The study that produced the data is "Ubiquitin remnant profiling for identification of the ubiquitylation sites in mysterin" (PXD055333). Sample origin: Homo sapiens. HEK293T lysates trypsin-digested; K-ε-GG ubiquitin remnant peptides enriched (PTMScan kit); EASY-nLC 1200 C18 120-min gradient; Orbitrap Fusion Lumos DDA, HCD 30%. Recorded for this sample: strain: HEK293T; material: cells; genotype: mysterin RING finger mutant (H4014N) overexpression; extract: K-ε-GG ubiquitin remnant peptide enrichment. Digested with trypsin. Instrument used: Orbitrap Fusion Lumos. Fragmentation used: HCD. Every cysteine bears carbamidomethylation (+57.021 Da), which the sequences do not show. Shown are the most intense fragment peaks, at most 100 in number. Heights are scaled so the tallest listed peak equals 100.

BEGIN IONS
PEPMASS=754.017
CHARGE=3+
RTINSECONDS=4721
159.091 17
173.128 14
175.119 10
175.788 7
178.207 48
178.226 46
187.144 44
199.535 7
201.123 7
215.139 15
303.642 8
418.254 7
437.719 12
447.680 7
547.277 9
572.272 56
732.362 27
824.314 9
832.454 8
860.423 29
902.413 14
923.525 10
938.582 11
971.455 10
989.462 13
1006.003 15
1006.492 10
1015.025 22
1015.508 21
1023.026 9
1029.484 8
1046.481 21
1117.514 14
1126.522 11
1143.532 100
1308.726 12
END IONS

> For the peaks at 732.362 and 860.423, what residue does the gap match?
It works out to 128.061, which fits glutamine (Q) (residue mass 128.059).

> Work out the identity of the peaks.
175.119 (y1), 547.277 (y3), 732.362 (y5), 860.423 (y6), 1046.481 (y8), 1143.532 (y9), 572.272 (y9^2), 902.413 (b5), 989.462 (b6), 1117.514 (b7), 1126.522 (y9-NH3), 971.455 (b6-H2O), 159.091 (immonium W)

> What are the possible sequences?
YK(+114.04)YWFSQPGEQGQWWR
Est. probability: 0.99

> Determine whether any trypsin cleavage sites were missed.
Zero missed sites.

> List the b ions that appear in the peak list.
b5, b6 and b7.

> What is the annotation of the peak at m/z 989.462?
m/z 989.462 is identified as b6, representing the first 6 residues (YKYWFS), charge 1+.